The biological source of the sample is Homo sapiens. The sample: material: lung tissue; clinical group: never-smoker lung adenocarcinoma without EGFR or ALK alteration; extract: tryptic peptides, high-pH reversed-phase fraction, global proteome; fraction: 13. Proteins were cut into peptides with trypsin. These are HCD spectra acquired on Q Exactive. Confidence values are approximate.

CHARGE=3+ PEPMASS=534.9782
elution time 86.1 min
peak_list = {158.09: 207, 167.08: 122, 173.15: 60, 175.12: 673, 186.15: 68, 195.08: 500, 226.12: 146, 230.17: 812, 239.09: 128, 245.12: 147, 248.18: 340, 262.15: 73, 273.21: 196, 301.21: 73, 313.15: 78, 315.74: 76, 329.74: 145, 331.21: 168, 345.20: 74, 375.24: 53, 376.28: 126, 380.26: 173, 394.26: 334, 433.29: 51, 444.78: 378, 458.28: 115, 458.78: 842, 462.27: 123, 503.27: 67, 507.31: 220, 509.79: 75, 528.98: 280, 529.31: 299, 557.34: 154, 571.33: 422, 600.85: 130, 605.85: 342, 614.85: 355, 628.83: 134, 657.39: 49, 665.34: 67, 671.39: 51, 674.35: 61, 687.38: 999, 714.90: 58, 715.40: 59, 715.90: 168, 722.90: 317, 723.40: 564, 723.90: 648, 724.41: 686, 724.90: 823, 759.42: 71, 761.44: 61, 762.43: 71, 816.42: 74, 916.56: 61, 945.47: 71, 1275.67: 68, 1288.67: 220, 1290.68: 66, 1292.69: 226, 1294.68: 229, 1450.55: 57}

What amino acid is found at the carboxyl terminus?
Arginine (R).

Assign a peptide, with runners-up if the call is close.
[+229.1629]-AK[+229.1629]EEPQSISR
Reliability: secure, 99%

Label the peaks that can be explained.
175.12 = y_1, 262.15 = y_2, 375.24 = y_3, 462.27 = y_4, 687.38 = y_6, 816.42 = y_7, 945.47 = y_8, 301.21 = b_1, 329.74 = b_2++, 394.26 = b_3++, 916.56 = b_4, 458.78 = b_4++, 507.31 = b_5++, 571.33 = b_6++, 614.85 = b_7++, 671.39 = b_8++, 158.09 = y_1-NH3, 245.12 = y_2-NH3, 605.85 = b_7-H2O++, 273.21 = a_1, 528.98 = p-H2O+++, 226.12 = PQ internal, 313.15 = PQS internal, 230.17 = whole tag, 529.31 = p-H2O+++ iso1

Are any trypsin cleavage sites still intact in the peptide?
1, located after K2.

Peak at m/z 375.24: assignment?
The peak at m/z 375.24 comes from y_3, that is, the last 3 residues (ISR), charge 1+.

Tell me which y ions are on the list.
y1, y2, y3, y4, y6, y7 and y8.

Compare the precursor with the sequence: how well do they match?
Using the theoretical m/z of 534.9787, one obtains an error of -0.9 ppm.